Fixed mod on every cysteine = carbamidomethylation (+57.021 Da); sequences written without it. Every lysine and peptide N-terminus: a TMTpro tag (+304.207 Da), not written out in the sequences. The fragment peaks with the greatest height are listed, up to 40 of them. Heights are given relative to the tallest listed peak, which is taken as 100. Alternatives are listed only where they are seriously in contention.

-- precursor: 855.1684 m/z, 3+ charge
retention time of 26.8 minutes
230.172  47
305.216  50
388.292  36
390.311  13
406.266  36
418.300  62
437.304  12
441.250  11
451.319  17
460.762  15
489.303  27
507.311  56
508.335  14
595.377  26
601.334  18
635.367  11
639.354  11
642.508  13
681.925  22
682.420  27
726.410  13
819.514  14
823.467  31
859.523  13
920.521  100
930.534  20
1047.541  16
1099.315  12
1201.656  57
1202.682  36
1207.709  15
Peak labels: 451.319 -> y1 | 508.335 -> y2 | 595.377 -> y3 | 726.410 -> y4 | 823.467 -> y5 | 920.521 -> y6 | 460.762 -> y6^2+ | 1201.656 -> y9 | 601.334 -> y9^2+ | 406.266 -> b1 | 507.311 -> b2 | 930.534 -> b6 | 681.925 -> b7^2+ | 489.303 -> b2-H2O | 305.216 -> whole tag
Sequences that fit:
  TTPPTQKPPSPPMSGK (confident)
Mods: only the fixed ones; Precursor error: +6.7 ppm; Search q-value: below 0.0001; Source protein: Abl interactor 2 (Abi2, P62484); Organism: Mus musculus; Precursor neutral mass: 2562.483 Da

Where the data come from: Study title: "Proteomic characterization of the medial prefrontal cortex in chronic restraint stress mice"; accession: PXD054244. Taxon: Mus musculus. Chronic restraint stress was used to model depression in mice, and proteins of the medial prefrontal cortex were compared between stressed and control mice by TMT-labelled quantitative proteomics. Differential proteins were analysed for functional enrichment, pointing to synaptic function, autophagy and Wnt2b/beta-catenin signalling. Digestion enzyme: trypsin. The spectra were recorded on Orbitrap Fusion Lumos.